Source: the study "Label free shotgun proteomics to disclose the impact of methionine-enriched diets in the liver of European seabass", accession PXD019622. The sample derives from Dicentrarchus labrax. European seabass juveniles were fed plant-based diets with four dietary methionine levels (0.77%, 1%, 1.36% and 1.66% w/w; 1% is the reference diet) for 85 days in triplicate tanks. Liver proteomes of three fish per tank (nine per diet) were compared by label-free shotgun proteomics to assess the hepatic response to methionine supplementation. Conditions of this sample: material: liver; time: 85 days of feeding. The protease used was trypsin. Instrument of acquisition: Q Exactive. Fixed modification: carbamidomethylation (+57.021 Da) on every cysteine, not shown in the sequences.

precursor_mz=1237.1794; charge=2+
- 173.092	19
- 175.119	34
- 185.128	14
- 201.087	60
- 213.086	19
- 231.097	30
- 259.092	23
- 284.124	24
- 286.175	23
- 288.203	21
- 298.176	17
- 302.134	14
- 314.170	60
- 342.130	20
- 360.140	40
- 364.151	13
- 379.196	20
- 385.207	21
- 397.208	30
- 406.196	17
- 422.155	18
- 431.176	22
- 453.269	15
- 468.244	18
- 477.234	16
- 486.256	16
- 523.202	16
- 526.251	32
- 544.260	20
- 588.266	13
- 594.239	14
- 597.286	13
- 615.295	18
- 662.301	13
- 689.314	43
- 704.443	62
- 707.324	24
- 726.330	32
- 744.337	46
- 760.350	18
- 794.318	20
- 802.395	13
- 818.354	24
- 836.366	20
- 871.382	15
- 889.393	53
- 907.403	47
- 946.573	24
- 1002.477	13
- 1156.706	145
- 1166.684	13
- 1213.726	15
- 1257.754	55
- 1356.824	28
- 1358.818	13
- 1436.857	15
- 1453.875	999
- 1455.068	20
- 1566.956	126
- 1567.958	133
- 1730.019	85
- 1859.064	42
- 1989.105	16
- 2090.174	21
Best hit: AELATEEYLPVTPILEGFVILR, 0.99
PTMs: none; Chemical formula: C116H185N25O34; Calculated mass: 2472.3516 Da; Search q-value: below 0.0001; Residues whose order the peaks leave open: A1-E2, P13-I14, L15-E16, G17-I20
Peaks accounted for: 175.119 -> y1+, 288.203 -> y2+, 704.443 -> y6+, 946.573 -> y8+, 1156.706 -> y10+, 1257.754 -> y11+, 1356.824 -> y12+, 1453.875 -> y13+, 1566.956 -> y14+, 1730.019 -> y15+, 1859.064 -> y16+, 201.087 -> b2+, 314.170 -> b3+, 385.207 -> b4+, 486.256 -> b5+, 615.295 -> b6+, 744.337 -> b7+, 907.403 -> b8+, 1436.857 -> y13-NH3+, 468.244 -> b5-H2O+, 597.286 -> b6-H2O+, 726.330 -> b7-H2O+, 889.393 -> b8-H2O+, 1002.477 -> b9-H2O+, 173.092 -> a2+, 286.175 -> a3+, 185.128 -> internal LA, 213.086 -> internal TE-H2O, 231.097 -> internal TE, 259.092 -> internal EE, 284.124 -> internal ATE-H2O, 298.176 -> internal PVT, 302.134 -> internal ATE, 342.130 -> internal TEE-H2O, 360.140 -> internal TEE, 406.196 -> internal EYL, 422.155 -> internal EEY, 431.176 -> internal ATEE, 453.269 -> internal PILE, 523.202 -> internal TEEY, 1567.958 -> y14+ M+1